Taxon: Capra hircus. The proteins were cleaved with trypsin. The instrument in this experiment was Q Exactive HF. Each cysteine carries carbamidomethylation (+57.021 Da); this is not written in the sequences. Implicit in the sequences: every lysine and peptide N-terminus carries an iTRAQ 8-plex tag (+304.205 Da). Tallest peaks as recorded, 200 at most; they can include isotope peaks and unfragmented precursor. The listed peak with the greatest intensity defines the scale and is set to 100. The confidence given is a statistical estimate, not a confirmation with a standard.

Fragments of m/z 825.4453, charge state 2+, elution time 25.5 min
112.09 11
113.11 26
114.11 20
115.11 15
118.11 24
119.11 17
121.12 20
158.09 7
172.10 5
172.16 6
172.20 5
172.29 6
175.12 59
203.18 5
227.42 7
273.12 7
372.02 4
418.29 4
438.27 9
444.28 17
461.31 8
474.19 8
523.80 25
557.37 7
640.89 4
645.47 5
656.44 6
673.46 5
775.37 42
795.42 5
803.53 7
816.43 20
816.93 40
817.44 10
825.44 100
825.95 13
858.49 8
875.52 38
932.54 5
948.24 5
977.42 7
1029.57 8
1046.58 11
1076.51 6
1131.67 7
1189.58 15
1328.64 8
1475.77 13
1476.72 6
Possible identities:
* RLVSDGNINSDR (confidence 99%)
Theoretical neutral mass: 1648.8800 Da
Bonds covered: 7 of 11
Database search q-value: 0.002
Protein: Spectrin beta chain (SPTBN1, A0A8C2XT25)
Organism: Capra hircus
Neutral mass: 1648.876 Da
Fragment annotation: 175.12 [y1 +R], 775.37 [y7], 977.42 [y9 +SD], 1076.51 [y10 +V], 1189.58 [y11 +L], 461.31 [b1 +R], 673.46 [b3 +LV], 875.52 [b5 +SD], 932.54 [b6 +G], 1046.58 [b7 +N], 523.80 [b7++], 1475.77 [b11], 158.09 [y1-NH3], 273.12 [y2-NH3], 474.19 [y4-NH3], 557.37 [b2-NH3], 656.44 [b3-NH3], 858.49 [b5-NH3], 1029.57 [b7-NH3], 645.47 [a3], 816.43 [parent-H2O++], 816.93 [parent-NH3++], 825.44 [parent++], 112.09 [imm(R-NH3)], 113.11 [tag reporter], 114.11 [tag reporter], 115.11 [tag reporter], 118.11 [tag reporter], 119.11 [tag reporter], 121.12 [tag reporter], 817.44 [parent-NH3++ 13C], 825.95 [parent++ 13C]